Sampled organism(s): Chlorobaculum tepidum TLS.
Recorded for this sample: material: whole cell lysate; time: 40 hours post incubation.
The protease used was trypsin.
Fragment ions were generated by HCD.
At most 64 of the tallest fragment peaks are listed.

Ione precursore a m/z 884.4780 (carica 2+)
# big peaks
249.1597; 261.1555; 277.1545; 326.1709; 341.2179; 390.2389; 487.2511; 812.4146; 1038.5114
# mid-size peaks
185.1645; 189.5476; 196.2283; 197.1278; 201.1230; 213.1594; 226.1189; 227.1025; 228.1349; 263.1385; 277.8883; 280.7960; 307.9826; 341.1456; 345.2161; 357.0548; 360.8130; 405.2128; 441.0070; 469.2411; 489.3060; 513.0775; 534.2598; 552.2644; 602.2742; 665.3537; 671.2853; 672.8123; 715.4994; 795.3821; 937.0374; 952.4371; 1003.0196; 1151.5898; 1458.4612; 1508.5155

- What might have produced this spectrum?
  YILVQLPEPLDPENK
Conf.: 99%

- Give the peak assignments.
  261.1555 y2 +NK, 487.2511 y4 +PE, 602.2742 y5 +D, 812.4146 y7 +PL, 1038.5114 y9 +PE, 1151.5898 y10 +L, 277.1545 b2 +YI, 390.2389 b3 +L, 489.3060 b4 +V, 469.2411 y4-H2O, 795.3821 y7-NH3, 249.1597 a2, 185.1645 int LV-CO, 213.1594 int LV, 227.1025 int PE, 228.1349 int VQ, 326.1709 int PLD, 341.1456 int PEN, 341.2179 int LVQ, 552.2644 int PEPLD